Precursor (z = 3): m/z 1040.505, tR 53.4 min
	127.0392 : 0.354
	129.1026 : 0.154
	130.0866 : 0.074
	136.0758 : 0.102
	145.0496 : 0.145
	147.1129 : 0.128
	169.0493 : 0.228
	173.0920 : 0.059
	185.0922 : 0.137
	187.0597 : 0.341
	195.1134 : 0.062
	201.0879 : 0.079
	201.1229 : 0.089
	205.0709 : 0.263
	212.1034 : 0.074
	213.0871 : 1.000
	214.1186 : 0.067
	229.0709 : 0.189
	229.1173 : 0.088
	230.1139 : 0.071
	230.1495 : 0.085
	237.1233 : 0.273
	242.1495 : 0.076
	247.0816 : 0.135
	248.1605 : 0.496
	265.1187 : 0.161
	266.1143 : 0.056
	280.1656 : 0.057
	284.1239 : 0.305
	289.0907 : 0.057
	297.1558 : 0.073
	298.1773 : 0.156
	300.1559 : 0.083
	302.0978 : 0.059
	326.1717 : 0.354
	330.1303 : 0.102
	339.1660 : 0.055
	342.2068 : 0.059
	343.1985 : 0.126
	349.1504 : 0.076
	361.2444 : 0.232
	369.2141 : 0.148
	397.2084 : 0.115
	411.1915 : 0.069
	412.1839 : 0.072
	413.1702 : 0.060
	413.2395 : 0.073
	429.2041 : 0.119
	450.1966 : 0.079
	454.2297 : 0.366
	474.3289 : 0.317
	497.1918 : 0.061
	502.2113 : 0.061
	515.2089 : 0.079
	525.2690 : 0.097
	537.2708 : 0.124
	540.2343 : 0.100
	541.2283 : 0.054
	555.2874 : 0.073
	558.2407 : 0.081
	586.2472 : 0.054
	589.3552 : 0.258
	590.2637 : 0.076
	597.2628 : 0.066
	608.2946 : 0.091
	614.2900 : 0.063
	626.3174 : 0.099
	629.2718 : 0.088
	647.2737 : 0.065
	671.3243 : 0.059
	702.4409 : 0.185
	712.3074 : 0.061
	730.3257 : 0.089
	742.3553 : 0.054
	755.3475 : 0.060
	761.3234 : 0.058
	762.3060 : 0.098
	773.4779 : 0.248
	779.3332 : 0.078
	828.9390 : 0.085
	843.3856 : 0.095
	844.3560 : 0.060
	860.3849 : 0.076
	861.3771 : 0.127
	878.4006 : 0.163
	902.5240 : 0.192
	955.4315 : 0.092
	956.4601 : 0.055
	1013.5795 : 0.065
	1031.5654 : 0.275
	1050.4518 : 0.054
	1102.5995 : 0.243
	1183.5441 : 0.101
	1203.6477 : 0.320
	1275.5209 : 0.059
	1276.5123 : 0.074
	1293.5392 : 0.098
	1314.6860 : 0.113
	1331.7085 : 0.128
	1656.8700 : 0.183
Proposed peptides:
1. TYGQSAGNVGDEGGVAPDIQTAEEALDLITK - firm
PTMs: none; Calculated mass: 3118.4942 Da; Cleavages seen: 19 of 30; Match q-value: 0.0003; Stretches of unproven order: T1-Y2, G3-Q4, S5-N8, G10-D11, E12-G14, V15-A16, P17-I19
Annotation: y1-H2O at 129.10, y1-NH3 at 130.09, imm Y at 136.08, y1 at 147.11, int(GGV) at 214.12, y2-H2O at 230.15, a2 at 237.12, y2 at 248.16, b2 at 265.12, int(APD) at 284.12, int(ALD) at 300.16, int(GDE) at 302.10, int(PDI) at 326.17, int(AEE) at 330.13, int(IQT) at 343.20, int(YGQ) at 349.15, y3 at 361.24, int(APDI) at 397.21, int(ALDL) at 413.24, b4 at 450.20, int(PDIQ) at 454.23, y4 at 474.33, y5 at 589.36, int(PDIQTA) at 626.32, b7-H2O at 647.27, y6 at 702.44, b8-H2O at 761.32, b8-NH3 at 762.31, y7 at 773.48, b8 at 779.33, y15++ at 828.94, b9-H2O at 860.38, b9-NH3 at 861.38, b9 at 878.40, y8 at 902.52, y9 at 1031.57, b11 at 1050.45, y10 at 1102.60, y11 at 1203.65, b14-H2O at 1275.52, b14-NH3 at 1276.51, b14 at 1293.54, y12-NH3 at 1314.69, y12 at 1331.71, y15 at 1656.87

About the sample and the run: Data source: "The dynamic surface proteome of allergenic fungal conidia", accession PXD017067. The study profiles surface-exposed and secreted proteins of allergenic fungal conidia by trypsin shaving, comparing the Aspergillus fumigatus surface proteome across growth temperatures and germination stages, and extends the comparison to Alternaria alternata, Penicillium rubens and Cladosporium herbarum. Digested with trypsin. Acquisition instrument: Q Exactive.